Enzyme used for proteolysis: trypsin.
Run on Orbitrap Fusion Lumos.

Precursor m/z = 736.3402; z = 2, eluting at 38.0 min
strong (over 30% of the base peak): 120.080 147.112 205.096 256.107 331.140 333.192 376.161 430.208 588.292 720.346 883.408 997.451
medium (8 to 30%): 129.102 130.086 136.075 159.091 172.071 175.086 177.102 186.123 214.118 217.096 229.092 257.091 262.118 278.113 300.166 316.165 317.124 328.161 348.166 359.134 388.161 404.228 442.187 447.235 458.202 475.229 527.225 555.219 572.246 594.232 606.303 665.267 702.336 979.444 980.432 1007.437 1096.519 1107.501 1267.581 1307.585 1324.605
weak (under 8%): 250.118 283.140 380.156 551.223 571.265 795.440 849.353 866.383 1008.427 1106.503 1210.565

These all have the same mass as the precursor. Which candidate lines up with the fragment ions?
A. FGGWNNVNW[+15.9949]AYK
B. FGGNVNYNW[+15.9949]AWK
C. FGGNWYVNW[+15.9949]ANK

Choose B, FGGNVNYNW[+15.9949]AWK.

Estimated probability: 90%
Peaks accounted for:
y1 +K	147.112
y2 +W	333.192
y3 +A	404.228
y4 +W[+15.9949]	606.303
y5 +N	720.346
y6 +Y	883.408
y7 +N	997.451
y8 +V	1096.519
y9 +N	1210.565
y10 +G	1267.581
y11 +G	1324.605
b2 +FG	205.096
b3 +G	262.118
b4 +N	376.161
b5 +V	475.229
b8 +NYN	866.383
y1-H2O	129.102
y1-NH3	130.086
y2-NH3	316.165
y4-H2O	588.292
y7-NH3	980.432
b4-NH3	359.134
b5-NH3	458.202
b6-H2O	571.265
b6-NH3	572.246
b8-NH3	849.353
a2	177.102
a4	348.166
a5	447.235
internal-GN	172.071
internal-NV-CO	186.123
internal-NV	214.118
internal-GGN	229.092
internal-NY-CO	250.118
internal-NY	278.113
internal-NW[+15.9949]	317.124
internal-NVN	328.161
internal-NW[+15.9949]A	388.161
internal-YNW[+15.9949]A	551.223
internal-NYNW[+15.9949]	594.232
F immonium	120.080
Y immonium	136.075
W immonium	159.091